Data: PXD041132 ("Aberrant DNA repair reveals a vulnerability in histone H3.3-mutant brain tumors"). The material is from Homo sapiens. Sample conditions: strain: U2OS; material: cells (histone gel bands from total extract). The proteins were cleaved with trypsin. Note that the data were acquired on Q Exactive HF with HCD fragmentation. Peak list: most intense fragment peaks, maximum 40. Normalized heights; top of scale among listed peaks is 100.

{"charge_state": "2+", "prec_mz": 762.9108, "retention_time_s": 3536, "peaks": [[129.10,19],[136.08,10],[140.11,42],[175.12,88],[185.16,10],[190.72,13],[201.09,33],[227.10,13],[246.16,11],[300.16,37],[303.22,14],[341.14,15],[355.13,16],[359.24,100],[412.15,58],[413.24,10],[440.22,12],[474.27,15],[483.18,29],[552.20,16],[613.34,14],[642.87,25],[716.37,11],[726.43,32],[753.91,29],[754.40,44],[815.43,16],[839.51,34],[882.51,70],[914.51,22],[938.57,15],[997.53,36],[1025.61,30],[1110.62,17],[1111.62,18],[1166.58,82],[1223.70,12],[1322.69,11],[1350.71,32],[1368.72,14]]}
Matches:
1. [Gln->pyro-Glu]-QENGASVILRDIAR (99%)
Mods: cyclisation to pyroglutamate on the N-terminus
Calculated mass: 1523.8056 Da
Bond coverage: 8 of 13
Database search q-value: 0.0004
From protein: Elongation factor 1-delta (EEF1D, P29692)
Location: 39-52
Observed mass: 1523.807 Da
Residues the ladder does not order: Q1-E2, S6-R10
Ions assigned:
* 175.12 = y1
* 246.16 = y2
* 300.16 = DIA internal
* 355.13 = b3
* 359.24 = y3
* 412.15 = b4
* 474.27 = y4
* 483.18 = b5
* 552.20 = b6-H2O
* 613.34 = y5-NH3
* 642.87 = y12++
* 726.43 = y6-NH3
* 753.91 = precursor-H2O++
* 754.40 = precursor-NH3++
* 839.51 = y7-NH3
* 938.57 = y8-NH3
* 1025.61 = y9-NH3
* 1166.58 = b11
* 1350.71 = b13